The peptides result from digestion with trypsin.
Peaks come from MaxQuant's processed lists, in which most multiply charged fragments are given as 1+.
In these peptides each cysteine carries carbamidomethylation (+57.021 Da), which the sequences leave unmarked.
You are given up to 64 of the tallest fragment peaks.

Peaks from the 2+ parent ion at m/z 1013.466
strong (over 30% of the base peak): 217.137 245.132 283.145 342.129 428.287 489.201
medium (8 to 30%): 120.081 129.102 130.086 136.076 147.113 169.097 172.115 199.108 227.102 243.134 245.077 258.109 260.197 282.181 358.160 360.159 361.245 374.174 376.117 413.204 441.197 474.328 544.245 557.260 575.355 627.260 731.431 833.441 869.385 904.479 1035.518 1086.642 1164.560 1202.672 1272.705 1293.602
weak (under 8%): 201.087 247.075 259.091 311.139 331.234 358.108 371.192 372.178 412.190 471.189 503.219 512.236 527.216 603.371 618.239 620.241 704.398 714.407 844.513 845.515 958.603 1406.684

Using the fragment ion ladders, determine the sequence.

Charge 2+ and m/z 1013.466 put the neutral mass of the precursor at 2024.917 Da.

The y-ion series, read from the C-terminus, with a start of 19.018 (water plus a proton):
y1 147.113: +128.095 = K
y2 260.197: +113.084 = L/I
y3 331.234: +71.037 = A
y4 428.287: +97.053 = P
y5 575.355: +147.068 = F
y6 704.398: +129.043 = E
y7 833.441: +129.043 = E
y8 904.479: +71.038 = A
y9 1035.518: +131.039 = M
y10 1164.560: +129.042 = E
y11 1293.602: +129.042 = E
y12 1406.684: +113.082 = L/I
The whole peptide (MH+) lies 619.24 above the last y ion, matching residues left unassigned

b series, N-terminal residue first, counted from a proton (1.007):
b2 245.132: +244.125 = possibly F + P, or L/I + M
b3 374.174: +129.042 = E
b4 489.201: +115.027 = D
b5 620.241: +131.040 = M

Putting the steps together: <244.125>EDMLEEMAEEFPALK. This is not a full sequence. Read L as L or I.

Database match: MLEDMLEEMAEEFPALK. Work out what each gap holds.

244.125: ML, 244.125 by calculation
The whole peptide comes to 2024.914 Da, against 2024.917 measured.

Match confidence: firm, 99%
Peak assignments:
147.113  y1
260.197  y2
331.234  y3
428.287  y4
575.355  y5
704.398  y6
833.441  y7
904.479  y8
1035.518  y9
1164.560  y10
1293.602  y11
1406.684  y12
245.132  b2
374.174  b3
489.201  b4
620.241  b5
129.102  y1-H2O
130.086  y1-NH3
471.189  b4-H2O
217.137  a2
169.097  internal-PA
201.087  internal-AE
243.134  internal-LE
245.077  internal-ED
247.075  internal-DM
259.091  internal-EE
282.181  internal-PAL
358.108  internal-EDM-H2O
358.160  internal-LED
360.159  internal-DML
372.178  internal-LEE
376.117  internal-EDM
503.219  internal-MLEE
120.081  immonium F